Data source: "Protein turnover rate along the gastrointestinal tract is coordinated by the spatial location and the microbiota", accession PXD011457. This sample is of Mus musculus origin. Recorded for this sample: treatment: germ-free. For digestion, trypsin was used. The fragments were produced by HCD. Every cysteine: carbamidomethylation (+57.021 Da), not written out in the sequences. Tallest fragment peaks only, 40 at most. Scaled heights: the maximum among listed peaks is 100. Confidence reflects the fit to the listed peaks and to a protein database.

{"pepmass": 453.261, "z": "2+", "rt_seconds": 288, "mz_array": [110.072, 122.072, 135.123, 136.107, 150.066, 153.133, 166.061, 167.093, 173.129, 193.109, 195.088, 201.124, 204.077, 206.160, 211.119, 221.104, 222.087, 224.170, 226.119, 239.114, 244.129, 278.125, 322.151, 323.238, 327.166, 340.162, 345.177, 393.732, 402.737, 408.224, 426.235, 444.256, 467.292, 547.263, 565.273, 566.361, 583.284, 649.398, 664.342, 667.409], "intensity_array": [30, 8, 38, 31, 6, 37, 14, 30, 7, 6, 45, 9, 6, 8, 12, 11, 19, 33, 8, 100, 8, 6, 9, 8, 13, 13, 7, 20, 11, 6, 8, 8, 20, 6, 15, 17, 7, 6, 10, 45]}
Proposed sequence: THTVGSVAK[+6.0201]
Confidence in the match: 0.99
Modifications: a heavy SILAC label on K9; Elemental formula: C32[13C]6H66N12O13; Theoretical neutral mass: 904.5074 Da; Intensity explained: 75%; Cleavages seen: 7 of 8; Source protein: Villin-1 (Vil1, Q62468); Protein's organism: Mus musculus
Peak labels: 110.072 immonium H, 135.123 y1-H2O+, 136.107 y1-NH3+, 153.133 y1+, 173.129 TV-CO internal, 201.124 TV internal, 206.160 y2-H2O+, 211.119 a2+, 221.104 b2-H2O+, 224.170 y2+, 226.119 VGS-H2O internal, 239.114 b2+, 244.129 VGS internal, 322.151 b3-H2O+, 323.238 y3+, 340.162 b3+, 345.177 TVGS internal, 393.732 y8-H2O++, 402.737 y8++, 444.256 precursor-H2O++, 467.292 y5+, 565.273 b6-H2O+, 566.361 y6+, 583.284 b6+, 649.398 y7-H2O+, 664.342 b7-H2O+, 667.409 y7+